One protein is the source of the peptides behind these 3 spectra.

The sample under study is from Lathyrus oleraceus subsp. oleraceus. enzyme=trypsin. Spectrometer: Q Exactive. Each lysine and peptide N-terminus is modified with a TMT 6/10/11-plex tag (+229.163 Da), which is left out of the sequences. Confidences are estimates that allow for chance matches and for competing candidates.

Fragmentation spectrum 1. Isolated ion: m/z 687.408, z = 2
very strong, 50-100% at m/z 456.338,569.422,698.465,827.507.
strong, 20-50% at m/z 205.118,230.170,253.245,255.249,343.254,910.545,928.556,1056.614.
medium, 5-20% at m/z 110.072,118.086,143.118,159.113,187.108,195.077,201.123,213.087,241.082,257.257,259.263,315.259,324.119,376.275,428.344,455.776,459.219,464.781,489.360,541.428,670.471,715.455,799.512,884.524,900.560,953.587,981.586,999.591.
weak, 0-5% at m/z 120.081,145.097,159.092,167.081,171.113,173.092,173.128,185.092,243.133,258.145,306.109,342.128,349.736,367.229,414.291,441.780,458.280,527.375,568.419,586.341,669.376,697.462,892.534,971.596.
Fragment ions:
118.086  y1
143.118  GL-28 internal
145.097  TA-28 internal
171.113  GL internal
173.092  TA internal
173.128  LS-28 internal
187.108  y2-18
201.123  LS internal
205.118  y2
230.170  intact tag
243.133  LE internal
258.145  GLS internal
315.259  a1
343.254  b1
428.344  a2
456.338  b2
541.428  a3
569.422  b3
670.471  a4
698.465  b4
799.512  a5
827.507  b5
900.560  a6
910.545  b6-18
928.556  b6
971.596  a7
981.586  b7-18
999.591  b7
1056.614  b8
Leading candidate: LLLEETAGLSV
How sure: near certain, 99%

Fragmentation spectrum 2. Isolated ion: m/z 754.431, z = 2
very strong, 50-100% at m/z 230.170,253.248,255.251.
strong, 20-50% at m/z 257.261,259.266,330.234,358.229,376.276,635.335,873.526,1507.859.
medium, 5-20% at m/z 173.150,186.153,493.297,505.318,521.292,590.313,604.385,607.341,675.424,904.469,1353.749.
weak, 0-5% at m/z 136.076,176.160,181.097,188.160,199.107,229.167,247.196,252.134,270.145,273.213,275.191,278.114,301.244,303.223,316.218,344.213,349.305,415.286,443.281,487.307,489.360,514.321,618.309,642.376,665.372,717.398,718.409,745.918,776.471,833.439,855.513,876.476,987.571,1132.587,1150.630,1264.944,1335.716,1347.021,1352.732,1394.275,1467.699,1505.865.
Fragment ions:
136.076  immonium Y
230.170  intact tag
252.134  PTA-18 internal
270.145  PTA internal
330.234  a1
358.229  b1
376.276  y1
487.307  y2-18
493.297  a2
505.318  y2
521.292  b2
604.385  y3
607.341  a3
618.309  b3-17
635.335  b3
675.424  y4
745.918  precursor-17^2
776.471  y5
833.439  b5
855.513  y6-18
873.526  y6
876.476  a6
904.469  b6
987.571  y7
1132.587  b8
1150.630  y8
1507.859  precursor
Leading candidate: QYNPTAVEK
How sure: near certain, 99%

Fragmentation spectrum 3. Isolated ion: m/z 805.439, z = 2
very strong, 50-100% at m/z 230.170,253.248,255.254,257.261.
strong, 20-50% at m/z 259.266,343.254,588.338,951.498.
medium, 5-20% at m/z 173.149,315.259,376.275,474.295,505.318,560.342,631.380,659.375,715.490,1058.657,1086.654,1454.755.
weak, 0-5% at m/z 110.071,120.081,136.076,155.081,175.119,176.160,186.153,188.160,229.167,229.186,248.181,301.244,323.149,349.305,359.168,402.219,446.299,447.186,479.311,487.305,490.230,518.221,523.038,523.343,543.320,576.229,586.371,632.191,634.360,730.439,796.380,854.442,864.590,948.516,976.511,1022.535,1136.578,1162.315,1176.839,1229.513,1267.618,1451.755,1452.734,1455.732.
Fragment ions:
136.076  immonium Y
230.170  intact tag
315.259  a1
343.254  b1
376.275  y1
446.299  a2
447.186  PGYE internal
474.295  b2
487.305  y2-18
505.318  y2
560.342  a3
576.229  PGYEE internal
588.338  b3
631.380  a4
634.360  y3
659.375  b4
854.442  y5
948.516  a7
951.498  y6
976.511  b7
1022.535  y7
1136.578  y8
1267.618  y9
Leading candidate: IMNAPGYEEK
How sure: near certain, 99%

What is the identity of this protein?
Valine--tRNA ligase, mitochondrial (KIW84_065453, A0A9D4WEE0, Pisum sativum).

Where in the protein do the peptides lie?
QYNPTAVEK (95-103), IMNAPGYEEK (1008-1017), LLLEETAGLSV (1037-1047).

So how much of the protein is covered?
30 of 1047 amino acid residues (3%).